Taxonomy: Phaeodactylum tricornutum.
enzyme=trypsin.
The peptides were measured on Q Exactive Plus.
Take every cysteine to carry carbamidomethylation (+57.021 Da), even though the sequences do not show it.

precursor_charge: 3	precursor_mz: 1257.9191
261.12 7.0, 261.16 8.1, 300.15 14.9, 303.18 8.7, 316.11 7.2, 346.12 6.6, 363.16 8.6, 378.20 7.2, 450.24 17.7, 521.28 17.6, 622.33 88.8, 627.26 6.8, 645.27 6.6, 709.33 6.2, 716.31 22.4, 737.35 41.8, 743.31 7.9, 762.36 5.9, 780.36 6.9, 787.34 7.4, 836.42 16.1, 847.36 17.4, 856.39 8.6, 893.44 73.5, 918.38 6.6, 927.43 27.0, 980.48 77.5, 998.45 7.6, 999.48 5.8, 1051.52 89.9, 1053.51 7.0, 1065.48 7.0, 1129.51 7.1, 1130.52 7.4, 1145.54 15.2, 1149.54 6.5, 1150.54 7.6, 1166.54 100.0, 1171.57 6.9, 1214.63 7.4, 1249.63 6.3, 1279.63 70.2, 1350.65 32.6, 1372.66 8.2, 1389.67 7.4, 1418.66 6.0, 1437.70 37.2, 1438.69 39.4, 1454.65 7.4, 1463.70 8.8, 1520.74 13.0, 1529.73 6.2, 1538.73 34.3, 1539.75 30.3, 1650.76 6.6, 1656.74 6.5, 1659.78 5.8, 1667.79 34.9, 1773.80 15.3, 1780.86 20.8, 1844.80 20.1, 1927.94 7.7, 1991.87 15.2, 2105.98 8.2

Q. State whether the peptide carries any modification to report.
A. None.

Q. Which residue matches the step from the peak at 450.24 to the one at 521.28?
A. A gap of 71.04 fits alanine (A), residue mass 71.04.

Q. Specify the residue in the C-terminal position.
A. R = arginine.

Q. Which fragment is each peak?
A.
261.16 FI internal
300.15 b3
303.18 y2
316.11 DEA internal
346.12 ETD internal
450.24 y3
521.28 y4
622.33 y5
627.26 b6-H2O
645.27 b6
716.31 b7
737.35 y6
836.42 y7
847.36 b8
893.44 y8
918.38 b9
980.48 y9
1051.52 y10
1166.54 y11
1279.63 y12
1350.65 y13
1437.70 y14
1438.69 y14 M+1
1520.74 y15-H2O
1538.73 y15
1650.76 y16-NH3
1667.79 y16
1780.86 y17
1844.80 b17
1927.94 y18
1991.87 b18

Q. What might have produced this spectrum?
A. AVETDEAMAFSEQHNLAFIETSALDASGVDTAFQR, 0.99